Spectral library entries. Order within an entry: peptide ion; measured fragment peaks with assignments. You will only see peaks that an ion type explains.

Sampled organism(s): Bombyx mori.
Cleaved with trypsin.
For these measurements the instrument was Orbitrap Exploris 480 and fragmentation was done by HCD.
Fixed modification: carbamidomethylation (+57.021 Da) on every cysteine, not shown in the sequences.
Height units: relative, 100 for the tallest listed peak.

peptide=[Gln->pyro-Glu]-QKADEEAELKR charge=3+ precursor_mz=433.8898
175.119 / 100.0 <y_1>
200.140 / 41.6 <y_3-NH3(2+)>
208.652 / 18.7 <y_3(2+)>
240.135 / 45.0 <b_2>
303.213 / 37.1 <y_2>
416.299 / 58.0 <y_3>
426.199 / 28.0 <b_4>
545.341 / 71.0 <y_4>
555.240 / 19.5 <b_5>
616.382 / 62.5 <y_5>
745.420 / 24.6 <y_6>
Est. probability: 0.99

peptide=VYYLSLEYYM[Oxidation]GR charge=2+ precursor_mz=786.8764
173.129 / 7.8 <internal LS-CO>
175.120 / 16.0 <y_1>
201.123 / 10.5 <internal LS>
232.141 / 8.2 <y_2>
235.144 / 87.9 <a_2>
249.160 / 26.3 <internal YL-CO>
263.139 / 100.0 <b_2>
277.156 / 13.1 <internal YL>
299.139 / 15.8 <internal YY-CO>
327.134 / 15.2 <internal YY>
346.178 / 9.7 <internal YLS-H2O>
364.190 / 8.1 <internal YLS>
426.202 / 31.5 <b_3>
478.244 / 9.1 <y_4-CH4SO>
542.238 / 10.9 <y_4>
641.306 / 23.4 <y_5-CH4SO>
705.303 / 21.6 <y_5>
770.349 / 28.8 <y_6-CH4SO>
834.345 / 28.1 <y_6>
883.434 / 25.2 <y_7-CH4SO>
947.430 / 17.4 <y_7>
970.465 / 76.9 <y_8-CH4SO>
1034.463 / 59.3 <y_8>
1083.551 / 37.5 <y_9-CH4SO>
1147.553 / 22.6 <y_9>
1246.615 / 38.1 <y_10-CH4SO>
1310.617 / 18.3 <y_10>
Est. probability: 0.99

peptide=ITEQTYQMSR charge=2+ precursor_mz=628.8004
136.076 / 21.2 <immonium Y>
175.119 / 27.1 <y_1>
187.144 / 59.4 <a_2>
197.129 / 46.6 <b_2-H2O>
203.103 / 22.8 <internal TE-CO>
212.103 / 8.4 <internal QT-H2O>
213.088 / 10.5 <internal TE-H2O>
215.139 / 33.7 <b_2>
230.114 / 6.0 <internal QT>
231.098 / 18.8 <internal TE>
240.098 / 15.6 <internal EQ-H2O>
258.108 / 10.0 <internal EQ>
262.152 / 21.1 <y_2>
326.172 / 16.0 <b_3-H2O>
341.146 / 10.5 <internal TEQ-H2O>
359.157 / 9.3 <internal TEQ>
393.190 / 32.6 <y_3>
448.209 / 17.8 <y_7-H2O(2+)>
504.219 / 17.1 <y_4-NH3>
521.250 / 40.2 <y_4>
684.314 / 66.1 <y_5>
785.362 / 100.0 <y_6>
895.411 / 8.7 <y_7-H2O>
896.395 / 23.3 <y_7-NH3>
913.421 / 84.8 <y_7>
1024.449 / 14.0 <y_8-H2O>
1025.453 / 14.3 <y_8-H2O 13C>
1042.463 / 90.9 <y_8>
1125.495 / 8.6 <y_9-H2O>
1143.511 / 60.8 <y_9>
Est. probability: 0.99

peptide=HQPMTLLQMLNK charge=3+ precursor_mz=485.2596
249.098 / 22.8 <b_2-NH3>
261.156 / 41.8 <y_2>
266.125 / 100.0 <b_2>
373.191 / 16.3 <internal LQM>
374.240 / 24.9 <y_3>
505.282 / 26.6 <y_4>
577.256 / 33.2 <b_5-H2O>
595.263 / 19.7 <b_5>
616.317 / 29.4 <y_5-NH3>
633.342 / 24.4 <y_5>
708.350 / 24.1 <b_6>
746.422 / 16.1 <y_6>
Est. probability: 0.99

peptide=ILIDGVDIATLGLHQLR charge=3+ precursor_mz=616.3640
175.119 / 11.3 <y_1>
199.181 / 100.0 <a_2>
201.123 / 14.5 <internal ID-CO>
227.176 / 56.4 <b_2>
229.119 / 16.7 <internal ID>
272.124 / 18.7 <internal DGV>
286.140 / 18.4 <internal IDG>
288.203 / 4.7 <y_2>
300.156 / 3.5 <internal DIA>
342.202 / 4.1 <internal LID>
385.208 / 7.3 <internal IDGV>
387.151 / 26.1 <internal DGVD>
416.263 / 8.8 <y_3>
504.803 / 3.9 <y_9(2+)>
553.321 / 18.1 <y_4>
618.857 / 3.2 <y_11(2+)>
666.408 / 8.2 <y_5>
696.902 / 4.1 <y_13(2+)>
723.428 / 47.9 <y_6>
836.510 / 22.7 <y_7>
937.560 / 42.4 <y_8>
991.577 / 4.0 <y_9-NH3>
1008.597 / 55.2 <y_9>
1121.683 / 11.7 <y_10>
1236.707 / 23.3 <y_11>
Est. probability: 0.99